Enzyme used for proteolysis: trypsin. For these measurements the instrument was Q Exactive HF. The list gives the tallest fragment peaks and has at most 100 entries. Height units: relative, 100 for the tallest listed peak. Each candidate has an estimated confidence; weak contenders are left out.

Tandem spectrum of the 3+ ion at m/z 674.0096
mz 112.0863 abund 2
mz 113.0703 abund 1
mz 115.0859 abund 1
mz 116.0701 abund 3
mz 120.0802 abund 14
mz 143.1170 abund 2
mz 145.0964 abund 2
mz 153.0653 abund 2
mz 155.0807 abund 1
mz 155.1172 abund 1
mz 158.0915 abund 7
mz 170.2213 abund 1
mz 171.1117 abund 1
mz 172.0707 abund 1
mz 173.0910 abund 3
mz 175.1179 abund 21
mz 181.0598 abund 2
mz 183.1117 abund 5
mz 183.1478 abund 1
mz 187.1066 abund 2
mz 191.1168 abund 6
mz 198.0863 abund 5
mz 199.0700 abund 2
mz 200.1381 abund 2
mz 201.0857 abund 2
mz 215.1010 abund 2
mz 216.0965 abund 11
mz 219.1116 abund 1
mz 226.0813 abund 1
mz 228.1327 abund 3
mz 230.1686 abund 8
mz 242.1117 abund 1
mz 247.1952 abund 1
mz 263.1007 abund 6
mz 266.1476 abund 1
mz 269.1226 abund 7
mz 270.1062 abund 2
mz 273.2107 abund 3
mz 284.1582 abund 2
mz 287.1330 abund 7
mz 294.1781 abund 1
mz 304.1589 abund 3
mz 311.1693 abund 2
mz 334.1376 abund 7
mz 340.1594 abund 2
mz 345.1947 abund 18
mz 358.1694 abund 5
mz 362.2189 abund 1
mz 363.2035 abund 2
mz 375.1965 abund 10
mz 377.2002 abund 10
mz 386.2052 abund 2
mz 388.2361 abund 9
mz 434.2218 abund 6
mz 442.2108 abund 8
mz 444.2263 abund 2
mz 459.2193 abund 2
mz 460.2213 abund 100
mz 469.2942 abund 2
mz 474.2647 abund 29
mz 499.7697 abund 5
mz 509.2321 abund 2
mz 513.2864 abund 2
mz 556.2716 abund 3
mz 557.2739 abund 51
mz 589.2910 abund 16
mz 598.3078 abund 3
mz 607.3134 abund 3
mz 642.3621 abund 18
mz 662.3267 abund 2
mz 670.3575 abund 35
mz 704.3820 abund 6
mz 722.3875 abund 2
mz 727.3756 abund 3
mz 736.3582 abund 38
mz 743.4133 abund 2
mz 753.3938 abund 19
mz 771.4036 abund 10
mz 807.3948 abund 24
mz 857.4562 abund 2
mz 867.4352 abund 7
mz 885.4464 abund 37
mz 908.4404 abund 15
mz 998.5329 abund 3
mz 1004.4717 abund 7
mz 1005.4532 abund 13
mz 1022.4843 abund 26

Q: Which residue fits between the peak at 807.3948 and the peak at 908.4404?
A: Difference 101.0456, in line with threonine (T) (residue mass 101.0477).

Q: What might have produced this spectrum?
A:
1. [TMT6plex]-DDPLTNLNTAFDVAER (confidence 99%)

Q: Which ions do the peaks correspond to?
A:
y1 +R: 175.12
y2 +E: 304.16
y3 +A: 375.20
y4 +V: 474.26
y5 +D: 589.29
y6 +F: 736.36
y7 +A: 807.39
y8 +T: 908.44
y9 +N: 1022.48
b1 +[TMT6plex]-D: 345.19
b2 +D: 460.22
b3 +P: 557.27
b4 +L: 670.36
b5 +T: 771.40
b6 +N: 885.45
b7 +L: 998.53
y1-NH3: 158.09
y2-NH3: 287.13
y3-NH3: 358.17
y9-H2O: 1004.47
y9-NH3: 1005.45
b2-H2O: 442.21
b5-H2O: 753.39
b6-H2O: 867.44
a4: 642.36
a5: 743.41
a6: 857.46
VA-CO internal: 143.12
TA-CO internal: 145.10
TA-H2O internal: 155.08
VA internal: 171.11
TA internal: 173.09
DV-CO internal: 187.11
AF-CO internal: 191.12
TN-H2O internal: 198.09
NL-CO internal: 200.14
AE internal: 201.09
DV internal: 215.10
TN internal: 216.10
AF internal: 219.11
NL internal: 228.13
FD internal: 263.10
AFD internal: 334.14
imm(R-NH3): 112.09
imm(F): 120.08
tag ion: 230.17

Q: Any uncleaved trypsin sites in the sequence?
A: Missed cleavages: none.

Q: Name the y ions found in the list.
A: y1, y2, y3, y4, y5, y6, y7, y8 and y9.

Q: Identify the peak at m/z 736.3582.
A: At m/z 736.3582: y6, corresponding to the last 6 residues (FDVAER), charge 1+.

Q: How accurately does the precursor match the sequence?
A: By calculation the m/z is 674.0110, which means an error of -2.1 ppm.